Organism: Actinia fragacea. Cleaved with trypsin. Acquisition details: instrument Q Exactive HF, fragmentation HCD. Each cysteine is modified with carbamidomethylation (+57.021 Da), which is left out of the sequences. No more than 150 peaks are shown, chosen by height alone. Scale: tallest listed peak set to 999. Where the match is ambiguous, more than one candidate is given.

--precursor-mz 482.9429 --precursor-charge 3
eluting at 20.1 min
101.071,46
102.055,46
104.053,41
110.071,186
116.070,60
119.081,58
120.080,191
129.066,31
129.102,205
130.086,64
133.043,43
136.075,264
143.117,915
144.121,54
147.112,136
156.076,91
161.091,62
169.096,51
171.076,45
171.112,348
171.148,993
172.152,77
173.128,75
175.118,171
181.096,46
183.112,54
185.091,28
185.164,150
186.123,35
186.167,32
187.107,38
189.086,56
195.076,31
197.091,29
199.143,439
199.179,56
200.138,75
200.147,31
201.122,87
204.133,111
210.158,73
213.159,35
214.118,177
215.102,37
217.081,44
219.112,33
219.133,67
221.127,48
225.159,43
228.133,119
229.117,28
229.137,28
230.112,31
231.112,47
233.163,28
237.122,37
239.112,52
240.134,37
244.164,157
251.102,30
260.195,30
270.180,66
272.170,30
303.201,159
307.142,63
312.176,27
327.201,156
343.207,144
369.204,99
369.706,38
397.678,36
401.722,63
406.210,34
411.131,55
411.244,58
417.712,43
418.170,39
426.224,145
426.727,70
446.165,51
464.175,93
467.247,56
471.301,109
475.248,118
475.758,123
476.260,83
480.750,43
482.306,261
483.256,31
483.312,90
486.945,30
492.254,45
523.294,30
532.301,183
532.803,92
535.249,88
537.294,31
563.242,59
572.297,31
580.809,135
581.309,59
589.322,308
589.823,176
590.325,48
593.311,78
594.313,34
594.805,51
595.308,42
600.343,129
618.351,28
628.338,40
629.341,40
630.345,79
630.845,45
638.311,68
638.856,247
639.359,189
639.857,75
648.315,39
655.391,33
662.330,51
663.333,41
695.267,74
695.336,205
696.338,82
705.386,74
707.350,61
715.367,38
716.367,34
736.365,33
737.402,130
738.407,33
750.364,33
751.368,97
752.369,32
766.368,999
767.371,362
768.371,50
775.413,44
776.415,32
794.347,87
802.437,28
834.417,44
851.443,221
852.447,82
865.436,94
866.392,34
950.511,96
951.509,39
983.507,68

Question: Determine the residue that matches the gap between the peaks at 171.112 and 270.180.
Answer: The distance between the peaks is 99.068, which fits the residue mass of valine (V), 99.068.

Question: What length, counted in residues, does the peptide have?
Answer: The peptide has 13 residues.

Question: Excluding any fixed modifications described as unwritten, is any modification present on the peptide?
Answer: No, none to report.

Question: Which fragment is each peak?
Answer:
ion	m/z
E immonium	102.055
H immonium	110.071
a2+	143.117
a2+ isotope	144.121
b2+	171.112
y1+	175.118
b3+	270.180
internal-IVN	327.201
y3+	343.207
y6++	369.204
y6++ isotope	369.706
y7-NH3++	417.712
y7++	426.224
y7++ isotope	426.727
y8-NH3++	467.247
y4+	471.301
y8++	475.758
y8++ isotope	476.260
internal-HEKP	492.254
y9-H2O++	523.294
y9++	532.301
y9++ isotope	532.803
y10-NH3++	580.809
y10-NH3++ isotope	581.309
y10++	589.322
y10++ isotope	589.823
y10++ 2nd isotope	590.325
y5+	600.343
b12-NH3++	628.338
y11-NH3++	630.345
y11-NH3++ isotope	630.845
y11++	638.856
y11++ isotope	639.359
y11++ 2nd isotope	639.857
y6+	737.402
y6+ isotope	738.407
y7-NH3+	834.417
y7+	851.443
y7+ isotope	852.447
y8+	950.511
y8+ isotope	951.509

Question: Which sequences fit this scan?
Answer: {"GIVNLVNHEKPAR": "secure, 99%"}

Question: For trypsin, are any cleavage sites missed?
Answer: Zero.

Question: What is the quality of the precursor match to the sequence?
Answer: theoretical_mz=482.9440; error=-2.4 ppm.

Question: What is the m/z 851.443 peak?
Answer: The ion y7+ gives the peak at m/z 851.443; it corresponds to the last 7 residues (NHEKPAR), charge 1+.